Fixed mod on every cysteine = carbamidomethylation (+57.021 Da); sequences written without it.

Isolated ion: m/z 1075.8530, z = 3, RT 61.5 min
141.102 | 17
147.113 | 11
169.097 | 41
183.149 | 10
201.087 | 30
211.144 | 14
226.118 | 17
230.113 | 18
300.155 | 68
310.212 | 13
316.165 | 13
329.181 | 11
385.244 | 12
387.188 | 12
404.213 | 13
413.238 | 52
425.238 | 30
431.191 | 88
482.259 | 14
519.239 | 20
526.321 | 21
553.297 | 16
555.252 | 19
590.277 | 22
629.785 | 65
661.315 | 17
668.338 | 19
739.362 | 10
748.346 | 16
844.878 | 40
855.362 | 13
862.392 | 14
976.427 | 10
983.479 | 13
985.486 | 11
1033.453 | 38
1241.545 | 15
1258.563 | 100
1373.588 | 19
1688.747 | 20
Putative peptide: AEVLISWGEPLVDGAPAFDPQGNNSAADQEK (confidence 0.99)
Formula: C141H213N37O50; Theoretical neutral mass: 3224.5262 Da; Mass error: +3.4 ppm; Share of listed intensity explained: 91%; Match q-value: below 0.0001
Fragment matches: 141.102 is int. AP-CO, 147.113 is y1, 169.097 is int. AP, 183.149 is int. PL-CO, 201.087 is b2, 211.144 is int. PL, 226.118 is int. PQ, 230.113 is int. SAA, 300.155 is b3, 310.212 is int. PLV, 316.165 is int. PAF, 385.244 is a4, 387.188 is y3-NH3, 404.213 is y3, 413.238 is b4, 425.238 is int. PLVD, 431.191 is int. PAFD, 482.259 is int. PLVDG, 519.239 is y4, 526.321 is b5, 553.297 is int. PLVDGA, 590.277 is y5, 629.785 is y12++, 661.315 is y6, 748.346 is y7, 844.878 is y16++, 862.392 is y8, 976.427 is y9, 1033.453 is y10, 1241.545 is y12-NH3, 1258.563 is y12, 1373.588 is y13, 1688.747 is y16

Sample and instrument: enzyme=trypsin. Tandem mass spectra were obtained on Q Exactive by means of HCD fragmentation.